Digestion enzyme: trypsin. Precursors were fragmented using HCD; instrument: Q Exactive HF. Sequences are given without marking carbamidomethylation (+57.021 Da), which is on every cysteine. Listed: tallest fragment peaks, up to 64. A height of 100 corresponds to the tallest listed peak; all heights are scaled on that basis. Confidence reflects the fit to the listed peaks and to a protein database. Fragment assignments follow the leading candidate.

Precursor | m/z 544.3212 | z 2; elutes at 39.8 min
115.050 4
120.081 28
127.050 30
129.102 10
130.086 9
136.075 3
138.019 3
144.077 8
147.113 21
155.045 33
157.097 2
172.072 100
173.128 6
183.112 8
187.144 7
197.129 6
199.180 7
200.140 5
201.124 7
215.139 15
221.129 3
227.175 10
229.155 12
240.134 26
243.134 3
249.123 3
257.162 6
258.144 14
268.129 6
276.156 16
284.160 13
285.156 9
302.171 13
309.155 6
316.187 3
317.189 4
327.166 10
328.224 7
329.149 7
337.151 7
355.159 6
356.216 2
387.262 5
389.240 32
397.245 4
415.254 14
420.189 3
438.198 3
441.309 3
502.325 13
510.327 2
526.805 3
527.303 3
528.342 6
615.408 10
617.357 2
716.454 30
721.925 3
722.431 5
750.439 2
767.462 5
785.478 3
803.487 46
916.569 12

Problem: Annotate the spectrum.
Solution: 147.113 y1 +K, 276.156 y2 +E, 389.240 y3 +L, 502.325 y4 +I, 615.408 y5 +L, 716.454 y6 +T, 803.487 y7 +S, 916.569 y8 +L, 172.072 b2 +GN, 285.156 b3 +L, 129.102 y1-H2O, 130.086 y1-NH3, 258.144 y2-H2O, 785.478 y7-H2O, 155.045 b2-NH3, 268.129 b3-NH3, 355.159 b4-NH3, 144.077 a2, 257.162 a3, 173.128 int LS-CO, 183.112 int LS-H2O, 187.144 int TL-CO, 197.129 int TL-H2O, 199.180 int LI-CO, 201.124 int LS, 215.139 int TL, 227.175 int LI, 243.134 int LE, 284.160 int LST-H2O, 302.171 int LST, 328.224 int TLI, 356.216 int ILE, 415.254 int LSTL, 441.309 int TLIL

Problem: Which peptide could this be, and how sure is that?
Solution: GNLSTLILEK (prob. 99%)

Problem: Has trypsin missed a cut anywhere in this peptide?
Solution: No missed cleavages.

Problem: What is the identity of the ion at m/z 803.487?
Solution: The ion y7 accounts for m/z 803.487: the last 7 residues (STLILEK), charge 1+.

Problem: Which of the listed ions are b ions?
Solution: b2 and b3.

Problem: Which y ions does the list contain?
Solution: y1, y2, y3, y4, y5, y6, y7 and y8.